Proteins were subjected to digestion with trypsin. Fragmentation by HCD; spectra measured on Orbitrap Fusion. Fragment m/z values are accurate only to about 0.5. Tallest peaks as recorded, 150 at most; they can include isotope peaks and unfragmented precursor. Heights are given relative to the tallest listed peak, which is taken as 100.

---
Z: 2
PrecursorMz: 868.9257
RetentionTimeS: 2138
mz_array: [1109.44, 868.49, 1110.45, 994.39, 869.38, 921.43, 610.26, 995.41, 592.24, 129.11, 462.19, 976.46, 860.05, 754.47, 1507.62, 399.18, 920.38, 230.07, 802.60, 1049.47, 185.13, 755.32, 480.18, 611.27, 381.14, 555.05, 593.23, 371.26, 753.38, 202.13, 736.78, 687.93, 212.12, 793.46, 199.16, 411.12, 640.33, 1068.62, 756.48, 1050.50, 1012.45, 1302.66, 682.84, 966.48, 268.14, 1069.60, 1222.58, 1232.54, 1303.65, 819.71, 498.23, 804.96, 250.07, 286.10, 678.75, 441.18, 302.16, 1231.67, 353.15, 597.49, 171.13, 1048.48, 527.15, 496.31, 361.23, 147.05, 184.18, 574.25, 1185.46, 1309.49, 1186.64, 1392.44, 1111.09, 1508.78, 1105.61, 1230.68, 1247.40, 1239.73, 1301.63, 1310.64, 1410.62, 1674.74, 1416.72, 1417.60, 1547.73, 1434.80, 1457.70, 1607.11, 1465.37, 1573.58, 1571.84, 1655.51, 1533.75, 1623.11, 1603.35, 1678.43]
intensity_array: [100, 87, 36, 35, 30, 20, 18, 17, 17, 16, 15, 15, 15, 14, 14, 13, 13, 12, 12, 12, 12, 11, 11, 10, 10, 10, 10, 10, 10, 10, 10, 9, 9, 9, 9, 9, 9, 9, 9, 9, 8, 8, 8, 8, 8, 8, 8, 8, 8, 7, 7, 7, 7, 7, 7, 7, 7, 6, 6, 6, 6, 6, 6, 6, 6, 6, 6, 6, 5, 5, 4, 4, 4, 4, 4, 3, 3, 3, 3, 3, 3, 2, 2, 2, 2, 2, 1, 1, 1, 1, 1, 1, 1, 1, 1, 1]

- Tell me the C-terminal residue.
  Proline, i.e. P.

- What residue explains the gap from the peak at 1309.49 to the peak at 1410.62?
  Difference 101.13, in line with threonine (T) (residue mass 101.05).

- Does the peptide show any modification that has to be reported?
  None to report.

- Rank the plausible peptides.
  QTPTSLPGSPSSSHGSLP
Confidence in the match: almost certain
Next best: none close

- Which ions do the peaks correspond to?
  202.13 -> a2, 212.12 -> b2-H2O or y2-NH3, 230.07 -> b2, 411.12 -> b4-NH3, 498.23 -> b5-NH3, 610.26 -> b6-H2O, 682.84 -> b14^2, 753.38 -> y8-H2O, 754.47 -> y16^2 or a8, 804.96 -> y17^2, 860.05 -> prec-H2O^2, 966.48 -> b10, 994.39 -> y11-H2O, 995.41 -> y11-H2O+i, 1012.45 -> y11, 1109.44 -> y12, 1110.45 -> y12+i, 1222.58 -> y13, 1309.49 -> y14, 1310.64 -> y14+i, 1410.62 -> y15, 1507.62 -> y16